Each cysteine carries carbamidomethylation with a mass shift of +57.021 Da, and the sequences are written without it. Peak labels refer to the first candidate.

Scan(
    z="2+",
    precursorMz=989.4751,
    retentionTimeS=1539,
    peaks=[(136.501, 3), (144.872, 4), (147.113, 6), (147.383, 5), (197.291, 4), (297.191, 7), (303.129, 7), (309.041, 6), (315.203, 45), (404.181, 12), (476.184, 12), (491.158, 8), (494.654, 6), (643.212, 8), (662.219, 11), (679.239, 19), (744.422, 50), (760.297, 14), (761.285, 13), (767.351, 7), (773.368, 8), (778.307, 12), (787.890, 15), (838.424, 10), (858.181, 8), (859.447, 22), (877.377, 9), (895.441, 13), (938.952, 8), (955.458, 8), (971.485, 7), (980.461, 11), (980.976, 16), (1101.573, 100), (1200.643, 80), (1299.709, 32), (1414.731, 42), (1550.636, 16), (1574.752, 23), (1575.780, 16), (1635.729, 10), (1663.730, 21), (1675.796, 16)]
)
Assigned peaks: 147.113 [y1]; 297.191 [y3-H2O]; 303.129 [b3]; 315.203 [y3]; 404.181 [b4]; 476.184 [int TCDV]; 491.158 [int NTCD]; 662.219 [b6-NH3]; 679.239 [b6]; 744.422 [y6]; 760.297 [b7-H2O]; 761.285 [b7-NH3]; 778.307 [b7]; 787.890 [y13^2]; 838.424 [y14^2]; 859.447 [y7]; 877.377 [b8]; 895.441 [y15^2]; 938.952 [y16^2]; 980.461 [p-H2O^2]; 980.976 [p-NH3^2]; 1101.573 [y9]; 1200.643 [y10]; 1299.709 [y11]; 1414.731 [y12]; 1550.636 [b13]; 1574.752 [y13]; 1663.730 [b14]; 1675.796 [y14]
What it could be:
* TSNTCDVVLEDCRIPAK - 99%
PTMs: only the fixed ones
Calculated monoisotopic mass: 1976.9296 Da
Mass error: +3.1 ppm
Share of listed intensity explained: 87%
From protein: Acyl-CoA dehydrogenase, C-terminal domain protein (ANACAC_01346, B0MCQ4)
Neutral mass: 1976.936 Da

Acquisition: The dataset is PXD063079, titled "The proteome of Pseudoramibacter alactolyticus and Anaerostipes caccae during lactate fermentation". Species in the dataset: Anaerostipes caccae and Pseudoramibacter alactolyticus. Sample details: material: cells; time: mid-exponential phase. The protein sample was treated with trypsin for digestion. Which instrument and fragmentation? Q Exactive and HCD.